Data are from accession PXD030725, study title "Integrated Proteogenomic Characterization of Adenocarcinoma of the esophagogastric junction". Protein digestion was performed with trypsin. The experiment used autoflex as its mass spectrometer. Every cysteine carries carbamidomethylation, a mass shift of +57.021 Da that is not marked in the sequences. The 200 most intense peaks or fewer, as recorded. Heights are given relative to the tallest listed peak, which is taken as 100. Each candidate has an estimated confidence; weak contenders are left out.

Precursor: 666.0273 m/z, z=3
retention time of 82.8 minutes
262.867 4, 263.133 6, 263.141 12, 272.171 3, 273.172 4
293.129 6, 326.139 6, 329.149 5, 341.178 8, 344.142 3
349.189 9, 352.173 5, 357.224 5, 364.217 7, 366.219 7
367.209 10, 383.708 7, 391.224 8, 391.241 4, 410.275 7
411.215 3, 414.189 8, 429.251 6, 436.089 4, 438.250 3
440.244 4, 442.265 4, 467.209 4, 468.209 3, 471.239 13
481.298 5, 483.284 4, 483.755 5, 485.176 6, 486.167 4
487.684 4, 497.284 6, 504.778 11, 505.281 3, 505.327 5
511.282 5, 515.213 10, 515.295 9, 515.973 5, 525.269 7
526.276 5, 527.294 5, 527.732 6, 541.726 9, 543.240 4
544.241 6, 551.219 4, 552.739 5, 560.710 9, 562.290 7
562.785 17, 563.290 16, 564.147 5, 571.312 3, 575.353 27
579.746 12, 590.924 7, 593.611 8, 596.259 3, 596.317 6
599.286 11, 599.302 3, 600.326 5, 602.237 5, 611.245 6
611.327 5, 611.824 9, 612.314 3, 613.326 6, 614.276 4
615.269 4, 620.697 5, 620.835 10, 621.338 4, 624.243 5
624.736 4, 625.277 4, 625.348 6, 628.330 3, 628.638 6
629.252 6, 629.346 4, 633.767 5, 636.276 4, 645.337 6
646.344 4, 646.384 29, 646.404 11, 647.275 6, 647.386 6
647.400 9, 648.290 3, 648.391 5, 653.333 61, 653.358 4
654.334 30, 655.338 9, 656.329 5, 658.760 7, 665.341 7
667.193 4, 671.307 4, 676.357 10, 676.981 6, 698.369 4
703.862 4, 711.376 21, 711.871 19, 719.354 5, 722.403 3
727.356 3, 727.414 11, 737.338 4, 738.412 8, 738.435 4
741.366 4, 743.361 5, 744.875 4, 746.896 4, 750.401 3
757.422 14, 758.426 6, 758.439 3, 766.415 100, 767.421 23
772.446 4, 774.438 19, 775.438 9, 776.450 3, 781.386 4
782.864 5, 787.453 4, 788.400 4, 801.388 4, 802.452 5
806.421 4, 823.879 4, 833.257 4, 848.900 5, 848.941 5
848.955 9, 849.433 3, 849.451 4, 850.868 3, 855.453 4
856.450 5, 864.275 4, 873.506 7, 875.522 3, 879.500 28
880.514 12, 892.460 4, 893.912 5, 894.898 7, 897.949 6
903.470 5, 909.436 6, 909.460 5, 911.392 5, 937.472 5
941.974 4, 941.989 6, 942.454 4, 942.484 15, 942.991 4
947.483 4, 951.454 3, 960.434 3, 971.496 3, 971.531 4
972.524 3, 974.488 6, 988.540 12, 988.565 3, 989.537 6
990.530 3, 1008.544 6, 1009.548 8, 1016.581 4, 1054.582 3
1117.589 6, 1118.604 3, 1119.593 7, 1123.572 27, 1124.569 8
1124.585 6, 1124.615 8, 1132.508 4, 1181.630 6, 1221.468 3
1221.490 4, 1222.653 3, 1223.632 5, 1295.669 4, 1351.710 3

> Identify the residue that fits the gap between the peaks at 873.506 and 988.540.
gap=115.034; residue=aspartate (D); residue mass=115.027

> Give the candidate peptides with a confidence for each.
RPEAAQLLEDVQAALKPF (99%)

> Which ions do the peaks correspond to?
ion	m/z
y2	263.141
int(EDV)	344.142
b7 2+	383.708
int(ALKP)	410.275
int(LLED)	471.239
a5	497.284
b9 2+	504.778
b9 2+ isotope	505.281
b5	525.269
b5 isotope	526.276
b10 2+	562.290
y5	575.353
b11 2+	611.824
y6	646.384
y6 isotope	647.386
b6	653.333
b6 isotope	654.334
b6 2nd isotope	655.338
b13 2+	711.376
b13 2+ isotope	711.871
y13-H2O 2+	727.414
b14 2+	746.896
y7-NH3	757.422
y7-NH3 isotope	758.426
b7	766.415
b7 isotope	767.421
y7	774.438
y7 isotope	775.438
y8	873.506
b8	879.500
y9-NH3	971.531
y9	988.540
y9 isotope	989.537
b9	1008.544
y10	1117.589
b10	1123.572
b10 isotope	1124.569
b10 isotope	1124.585
b11	1222.653

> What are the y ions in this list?
y2, y5, y6, y7, y8, y9 and y10.

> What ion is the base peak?
m/z 766.415 = b7; the first 7 residues (RPEAAQL), charge 1+.